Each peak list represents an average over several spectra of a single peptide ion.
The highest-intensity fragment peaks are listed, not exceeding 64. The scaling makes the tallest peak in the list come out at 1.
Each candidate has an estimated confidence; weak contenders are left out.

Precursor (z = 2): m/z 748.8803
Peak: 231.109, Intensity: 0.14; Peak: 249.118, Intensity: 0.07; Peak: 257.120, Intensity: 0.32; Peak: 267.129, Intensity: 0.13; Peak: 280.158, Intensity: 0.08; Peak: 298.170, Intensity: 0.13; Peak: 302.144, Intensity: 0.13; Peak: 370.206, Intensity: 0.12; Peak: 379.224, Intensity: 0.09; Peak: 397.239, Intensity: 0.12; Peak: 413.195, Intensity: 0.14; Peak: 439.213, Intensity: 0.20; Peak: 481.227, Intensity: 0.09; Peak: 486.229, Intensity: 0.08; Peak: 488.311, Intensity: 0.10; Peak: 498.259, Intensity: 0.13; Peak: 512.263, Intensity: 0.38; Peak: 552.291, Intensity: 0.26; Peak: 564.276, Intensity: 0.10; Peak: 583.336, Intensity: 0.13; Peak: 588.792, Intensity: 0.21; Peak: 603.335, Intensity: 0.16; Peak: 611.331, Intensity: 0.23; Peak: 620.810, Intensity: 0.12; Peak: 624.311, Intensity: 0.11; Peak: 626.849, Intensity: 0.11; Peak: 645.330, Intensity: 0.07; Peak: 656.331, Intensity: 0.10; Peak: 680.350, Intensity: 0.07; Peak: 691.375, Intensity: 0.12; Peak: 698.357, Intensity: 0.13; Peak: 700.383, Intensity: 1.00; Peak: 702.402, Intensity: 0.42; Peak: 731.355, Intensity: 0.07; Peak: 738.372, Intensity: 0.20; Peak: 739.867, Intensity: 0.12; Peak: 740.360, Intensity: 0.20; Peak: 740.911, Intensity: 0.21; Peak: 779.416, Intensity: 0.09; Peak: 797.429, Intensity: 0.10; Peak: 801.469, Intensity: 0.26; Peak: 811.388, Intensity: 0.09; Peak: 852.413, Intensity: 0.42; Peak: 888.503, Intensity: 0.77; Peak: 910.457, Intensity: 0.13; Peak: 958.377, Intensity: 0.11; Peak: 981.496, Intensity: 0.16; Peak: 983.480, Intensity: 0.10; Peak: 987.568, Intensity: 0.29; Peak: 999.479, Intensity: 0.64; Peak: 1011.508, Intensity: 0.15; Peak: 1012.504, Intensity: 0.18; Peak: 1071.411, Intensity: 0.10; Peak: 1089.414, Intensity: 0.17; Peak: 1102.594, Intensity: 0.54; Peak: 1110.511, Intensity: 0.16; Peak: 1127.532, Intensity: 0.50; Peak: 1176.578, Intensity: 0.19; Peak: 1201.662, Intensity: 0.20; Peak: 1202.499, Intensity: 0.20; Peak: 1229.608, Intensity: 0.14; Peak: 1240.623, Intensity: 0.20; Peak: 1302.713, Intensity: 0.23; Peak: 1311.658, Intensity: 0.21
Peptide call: GQALQFNWLYEK
How sure: 99%
Mods: none | Chemical formula: C71H101N17O19 | Calculated mass: 1495.7460 Da
Annotation: 439.213 y3, 552.291 y4, 738.372 y5, 852.413 y6, 999.479 y7, 1127.532 y8, 564.276 y8^2, 1240.623 y9, 620.810 y9^2, 1311.658 y10, 656.331 y10^2, 257.120 b3, 370.206 b4, 498.259 b5, 645.330 b6, 1110.511 y8-NH3, 481.227 b5-NH3, 739.867 prec-H2O^2, 740.360 prec-NH3^2

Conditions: The sample is from Zea mays. Note that fragmentation was by CID.